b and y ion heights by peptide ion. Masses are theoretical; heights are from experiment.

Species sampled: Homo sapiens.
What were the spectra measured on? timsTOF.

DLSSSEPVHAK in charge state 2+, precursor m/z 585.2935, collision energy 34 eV
- 229.118;65 (b2)
- 316.150;78 (b3)
- 355.209;62 (y3)
- 403.182;26 (b4)
- 454.277;35 (y4)
- 490.214;23 (b5)
- 551.330;100 (y5)
- 619.257;36 (b6)
- 680.373;54 (y6)
- 716.310;27 (b7)
- 767.405;46 (y7)
- 854.437;70 (y8)
- 941.469;87 (y9)
- 952.437;29 (b9)
- 1023.474;4 (b10)

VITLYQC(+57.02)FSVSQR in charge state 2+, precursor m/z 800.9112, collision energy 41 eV
- 314.207;83 (b3)
- 390.210;84 (y3)
- 427.292;100 (b4)
- 489.278;26 (y4)
- 576.310;66 (y5)
- 590.355;53 (b5)
- 718.413;51 (b6)
- 723.378;43 (y6)
- 883.409;61 (y7)
- 1011.468;46 (y8)
- 1174.531;82 (y9)
- 1388.663;44 (y11)

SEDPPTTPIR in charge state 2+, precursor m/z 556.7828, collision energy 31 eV
- 332.109;70 (b3)
- 385.256;53 (y3)
- 486.303;93 (y4)
- 587.351;97 (y5)
- 627.262;52 (b6)
- 684.404;92 (y6)
- 728.310;62 (b7)
- 781.457;100 (y7)
- 825.362;65 (b8)
- 896.484;61 (y8)

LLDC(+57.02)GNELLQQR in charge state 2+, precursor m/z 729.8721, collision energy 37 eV
- 303.178;58 (y2)
- 342.202;75 (b3)
- 431.236;9 (y3)
- 544.320;92 (y4)
- 559.254;55 (b5)
- 657.404;69 (y5)
- 673.297;70 (b6)
- 786.447;49 (y6)
- 802.340;46 (b7)
- 915.424;67 (b8)
- 957.511;100 (y8)
- 1028.508;26 (b9)
- 1117.542;43 (y9)
- 1232.569;9 (y10)

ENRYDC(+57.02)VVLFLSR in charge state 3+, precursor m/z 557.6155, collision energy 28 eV
- 375.235;100 (y3)
- 400.194;98 (b3)
- 522.303;91 (y4)
- 635.388;70 (y5)
- 678.284;68 (b5)
- 714.377;11 (y11^2+)
- 734.456;69 (y6)
- 838.315;45 (b6)
- 937.383;59 (b7)
- 1036.452;20 (b8)

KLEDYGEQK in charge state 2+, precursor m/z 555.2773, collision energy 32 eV
- 275.171;33 (y2)
- 371.229;37 (b3)
- 461.235;50 (y4)
- 486.256;40 (b4)
- 624.299;100 (y5)
- 649.319;28 (b5)
- 706.341;20 (b6)
- 739.326;30 (y6)
- 835.383;6 (b7)
- 868.368;39 (y7)
- 963.442;13 (b8)
- 981.452;21 (y8)

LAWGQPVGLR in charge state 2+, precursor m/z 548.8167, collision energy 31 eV
- 288.203;14 (y2)
- 345.224;13 (y3)
- 371.208;24 (b3)
- 428.229;6 (b4)
- 444.293;10 (y4)
- 541.346;100 (y5)
- 556.288;17 (b5)
- 669.404;10 (y6)
- 726.426;60 (y7)
- 912.505;38 (y8)
- 983.542;22 (y9)

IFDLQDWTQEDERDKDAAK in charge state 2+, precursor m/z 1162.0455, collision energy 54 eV
- 289.187;100 (y3)
- 404.214;94 (y4)
- 489.271;44 (b4)
- 532.309;74 (y5)
- 732.356;62 (b6)
- 918.436;86 (b7)
- 1176.549;42 (y10)

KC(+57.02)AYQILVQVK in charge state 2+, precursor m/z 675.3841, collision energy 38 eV
- 246.181;51 (y2)
- 289.133;75 (b2)
- 374.240;69 (y3)
- 473.308;49 (y4)
- 586.392;42 (y5)
- 651.292;56 (b5)
- 699.476;75 (y6)
- 764.376;35 (b6)
- 827.535;100 (y7)
- 877.460;88 (b7)
- 976.528;29 (b8)
- 990.598;18 (y8)
- 1061.635;18 (y9)
- 1104.587;41 (b9)
- 1221.666;22 (y10)

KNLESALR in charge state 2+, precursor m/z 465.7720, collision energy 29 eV
- 243.145;77 (b2)
- 356.229;37 (b3)
- 359.240;53 (y3)
- 446.272;22 (y4)
- 572.304;100 (b5)
- 575.315;60 (y5)
- 643.341;63 (b6)
- 688.399;99 (y6)
- 756.425;28 (b7)
- 802.442;62 (y7)

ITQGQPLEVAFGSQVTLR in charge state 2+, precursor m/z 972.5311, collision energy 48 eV
- 343.198;64 (b3)
- 400.219;16 (b4)
- 488.319;44 (y4)
- 528.278;43 (b5)
- 616.378;52 (y5)
- 625.330;100 (b6)
- 703.410;43 (y6)
- 738.414;17 (b7)
- 760.431;61 (y7)
- 907.500;45 (y8)
- 978.537;49 (y9)
- 1037.563;27 (b10)
- 1077.605;50 (y10)
- 1206.648;27 (y11)
- 1319.732;28 (y12)
- 1416.785;9 (y13)